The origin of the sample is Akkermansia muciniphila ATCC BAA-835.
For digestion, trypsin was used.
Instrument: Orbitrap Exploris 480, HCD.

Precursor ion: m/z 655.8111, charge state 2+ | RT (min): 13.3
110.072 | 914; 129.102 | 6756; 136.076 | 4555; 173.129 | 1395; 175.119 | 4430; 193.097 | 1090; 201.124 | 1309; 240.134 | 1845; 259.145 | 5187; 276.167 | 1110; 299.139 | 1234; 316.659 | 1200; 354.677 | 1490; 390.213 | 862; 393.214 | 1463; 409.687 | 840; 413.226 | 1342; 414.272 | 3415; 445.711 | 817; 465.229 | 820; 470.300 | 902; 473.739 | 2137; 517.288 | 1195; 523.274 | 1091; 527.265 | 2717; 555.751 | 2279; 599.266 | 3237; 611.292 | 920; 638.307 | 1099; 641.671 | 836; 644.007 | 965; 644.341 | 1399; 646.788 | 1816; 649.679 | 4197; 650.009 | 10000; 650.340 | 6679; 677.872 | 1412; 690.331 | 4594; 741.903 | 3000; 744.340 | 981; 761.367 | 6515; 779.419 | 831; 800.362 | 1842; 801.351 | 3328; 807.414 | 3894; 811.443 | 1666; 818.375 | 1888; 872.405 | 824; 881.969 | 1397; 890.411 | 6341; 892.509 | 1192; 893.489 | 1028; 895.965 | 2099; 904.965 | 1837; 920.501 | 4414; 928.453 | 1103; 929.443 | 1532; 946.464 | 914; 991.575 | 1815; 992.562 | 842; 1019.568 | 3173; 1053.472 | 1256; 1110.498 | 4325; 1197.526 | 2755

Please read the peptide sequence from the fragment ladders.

The precursor m/z of 655.8111 at charge 2+ translates to a neutral mass of 1309.608 Da.

y series, read from the C-terminus, beginning at water plus a proton (19.018):
y1 175.119: +156.101 = R
y2 276.167: +101.048 = T
y3 413.226: +137.059 = H
y4 527.265: +114.039 = N
y5 690.331: +163.066 = Y
y6 761.367: +71.036 = A
y7 890.411: +129.044 = E
y8 1053.472: +163.061 = Y
y9 1110.498: +57.026 = G
y10 1197.526: +87.028 = S
Last y ion to MH+: 113.09 = L/I

Peptide matched to the spectrum: LSGYEAYNHTR, computed mass 1309.605 Da. Telling L from I takes more than these masses.

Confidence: 99%
Fragment ions:
imm H	110.072
imm Y	136.076
a2	173.129
y1	175.119
b2	201.124
b3-H2O	240.134
y2	276.167
y3	413.226
y7^2	445.711
y4	527.265
y9^2	555.751
y10^2	599.266
y5	690.331
y6-NH3	744.340
y6	761.367
y7-H2O	872.405
y7	890.411
y8	1053.472
y9	1110.498
y10	1197.526
Further peaks fit a co-eluting peptide: YYRGAPVLVKGEDGRER, charge 3, m/z 655.68; its peaks: b5 611.292, b7 807.414, y7 818.375, b8 920.501, y8 946.464, b9 1019.568